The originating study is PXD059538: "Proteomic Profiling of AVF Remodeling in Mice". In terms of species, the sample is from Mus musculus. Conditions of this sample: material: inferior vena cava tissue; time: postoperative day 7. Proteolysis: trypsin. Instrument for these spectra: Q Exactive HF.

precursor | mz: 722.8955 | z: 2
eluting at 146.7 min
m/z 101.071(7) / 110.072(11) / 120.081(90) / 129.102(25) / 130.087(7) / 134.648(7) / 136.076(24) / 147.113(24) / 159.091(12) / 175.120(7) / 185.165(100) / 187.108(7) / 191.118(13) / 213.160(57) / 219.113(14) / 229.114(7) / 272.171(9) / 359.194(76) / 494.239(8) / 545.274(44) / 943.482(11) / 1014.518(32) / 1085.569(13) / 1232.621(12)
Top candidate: IVFAADGLLWPDK
How sure: very strong
Molecular formula: C70H105N15O18; Precursor mass error: +0.2 ppm; Intensity explained: 86%; Bond coverage: 7 of 12; Protein's organism: Mus musculus; Measured neutral mass: 1443.776 Da
Fragment assignments: 147.113 is y1, 359.194 is y3, 545.274 is y4, 943.482 is y8, 1014.518 is y9, 1085.569 is y10, 1232.621 is y11, 213.160 is b2, 129.102 is y1-H2O, 130.087 is y1-NH3, 185.165 is a2, 191.118 is internal-FA-CO, 219.113 is internal-FA, 120.081 is imm F, 159.091 is imm W